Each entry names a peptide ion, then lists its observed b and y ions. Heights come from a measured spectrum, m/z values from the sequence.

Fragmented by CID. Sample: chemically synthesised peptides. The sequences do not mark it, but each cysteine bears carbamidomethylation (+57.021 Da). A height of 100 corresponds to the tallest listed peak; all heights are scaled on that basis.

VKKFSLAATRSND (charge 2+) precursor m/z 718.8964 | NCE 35
228.17 9 (b2+)
356.27 9 (b3+)
367.68 6 (y7++)
387.75 4 (b7++)
467.73 3 (y9++)
473.79 5 (b9++)
491.22 15 (y4+)
503.33 15 (b4+)
541.27 4 (y10++)
551.84 10 (b10++)
590.37 6 (b5+)
592.27 19 (y5+)
595.36 10 (b11++)
605.31 100 (y11++)
652.38 62 (b12++)
663.31 44 (y6+)
669.36 24 (y12++)
703.45 29 (b6+)
734.34 41 (y7+)
774.49 24 (b7+)
845.52 15 (b8+)
847.43 14 (y8+)
934.46 51 (y9+)
946.57 8 (b9+)
1081.53 54 (y10+)
1102.67 3 (b10+)
1189.71 3 (b11+)
1209.62 24 (y11+)

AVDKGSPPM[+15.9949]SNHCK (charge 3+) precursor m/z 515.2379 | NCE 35
171.11 5 (b2+)
286.14 3 (b3+)
307.14 10 (y2+)
323.14 3 (y5++)
328.17 5 (b7++)
376.70 1 (b8++)
414.23 4 (b4+)
444.20 12 (y3+)
445.19 4 (y7++)
450.22 5 (b9++)
471.26 8 (b5+)
493.73 100 (b10++)
537.23 2 (y9++)
550.76 2 (b11++)
558.29 22 (b6+)
565.74 14 (y10++)
619.29 15 (b12++)
629.79 14 (y11++)
645.28 19 (y5+)
655.34 15 (b7+)
687.30 43 (y12++)
699.30 2 (b13++)
736.83 3 (y13++)
792.31 6 (y6+)
889.37 8 (y7+)
986.46 5 (b10+)

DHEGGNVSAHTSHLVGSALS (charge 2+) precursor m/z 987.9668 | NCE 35
382.14 6 (b3+)
439.16 2 (b4+)
496.18 2 (b5+)
533.29 4 (y6+)
610.22 4 (b6+)
646.38 3 (y7+)
665.28 6 (b13++)
683.36 1 (y14++)
709.29 16 (b7+)
721.82 24 (b14++)
740.38 3 (y15++)
768.89 2 (y16++)
771.36 52 (b15++)
783.44 5 (y8+)
796.32 5 (b8+)
797.40 4 (y17++)
799.87 19 (b16++)
843.38 21 (b17++)
861.92 9 (y18++)
867.36 8 (b9+)
870.47 89 (y9+)
878.90 67 (b18++)
930.45 40 (y19++)
935.45 100 (b19++)
971.52 8 (y10+)
1004.42 8 (b10+)
1105.47 5 (b11+)
1108.57 11 (y11+)
1179.61 7 (y12+)
1192.50 4 (b12+)
1266.64 15 (y13+)
1329.56 9 (b13+)
1365.71 4 (y14+)
1442.64 14 (b14+)
1479.76 2 (y15+)
1536.78 2 (y16+)
1541.71 11 (b15+)
1593.80 9 (y17+)
1722.84 4 (y18+)

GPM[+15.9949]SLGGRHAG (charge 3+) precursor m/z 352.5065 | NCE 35
334.19 100 (y7++)
377.70 23 (y8++)
451.22 46 (y9++)
455.22 15 (b9++)

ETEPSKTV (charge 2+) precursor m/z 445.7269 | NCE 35
219.13 9 (y2+)
231.10 76 (b2+)
266.16 1 (y5++)
330.68 1 (y6++)
336.66 2 (b6++)
347.23 2 (y3+)
360.14 58 (b3+)
381.21 1 (y7++)
387.19 11 (b7++)
434.26 6 (y4+)
531.31 98 (y5+)
544.22 2 (b5+)
660.36 100 (y6+)
672.32 11 (b6+)
773.37 12 (b7+)

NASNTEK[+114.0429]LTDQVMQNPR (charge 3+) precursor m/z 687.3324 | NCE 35
272.17 13 (y2+)
273.12 4 (b3+)
323.16 2 (y5++)
372.69 1 (y6++)
386.21 20 (y3+)
387.16 7 (b4+)
430.20 1 (b7++)
436.72 4 (y7++)
486.74 4 (b8++)
488.21 6 (b5+)
494.24 4 (y8++)
514.27 25 (y4+)
537.26 5 (b9++)
544.76 6 (y9++)
594.78 6 (b10++)
601.30 13 (y10++)
617.25 12 (b6+)
645.31 69 (y5+)
658.81 11 (b11++)
708.34 24 (b12++)
722.37 17 (y11++)
744.38 27 (y6+)
773.86 10 (b13++)
786.89 11 (y12++)
837.89 18 (b14++)
859.39 5 (b7+)
872.44 8 (y7+)
894.91 44 (b15++)
937.95 100 (y15++)
943.44 3 (b16++)
972.47 7 (b8+)
973.47 7 (y16++)
987.47 8 (y8+)
1073.52 3 (b9+)
1088.52 2 (y9+)
1188.55 3 (b10+)